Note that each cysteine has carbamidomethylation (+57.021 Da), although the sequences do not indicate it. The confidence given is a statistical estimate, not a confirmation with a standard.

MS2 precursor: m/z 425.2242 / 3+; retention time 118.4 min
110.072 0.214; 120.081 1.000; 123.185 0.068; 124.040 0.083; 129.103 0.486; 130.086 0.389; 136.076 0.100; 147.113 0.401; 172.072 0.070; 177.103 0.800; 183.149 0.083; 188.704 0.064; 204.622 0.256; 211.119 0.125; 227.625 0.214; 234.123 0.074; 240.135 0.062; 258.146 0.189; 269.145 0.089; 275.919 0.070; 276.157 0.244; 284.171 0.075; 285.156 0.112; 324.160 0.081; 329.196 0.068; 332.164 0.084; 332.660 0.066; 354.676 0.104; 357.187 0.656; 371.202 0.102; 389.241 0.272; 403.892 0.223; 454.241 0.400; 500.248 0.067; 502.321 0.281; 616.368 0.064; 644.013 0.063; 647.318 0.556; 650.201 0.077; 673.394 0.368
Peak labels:
- y1 +K, 147.113
- y2 +E, 276.157
- y3 +L, 389.241
- y4 +L, 502.321
- y5 +N, 616.368
- y6 +G, 673.394
- b3 +ARE, 357.187
- b4 +P, 454.241
- b4(2+), 227.625
- y1-H2O, 129.103
- y1-NH3, 130.086
- y2-H2O, 258.146
- b2-NH3, 211.119
- a3, 329.196
- p-CH4SO(3+), 403.892
- int(GN), 172.072
- int(GNL), 285.156
Matches: {"AREPM(ox)GNLLEK": 0.99}
Modified residues: oxidation on M5
Chemical formula: C53H92N16O18S
Monoisotopic mass: 1272.6496 Da
Precursor mass error: +0.9 ppm
Protein match: Ketol-acid reductoisomerase (NADP(+)) (ilvC, Q9ZMA9)
Protein positions: 264-274
Taxon: Helicobacter pylori
Neutral mass: 1272.651 Da

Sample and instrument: Conditions of this sample: organism: Helicobacter pylori. Proteolytic enzyme: trypsin.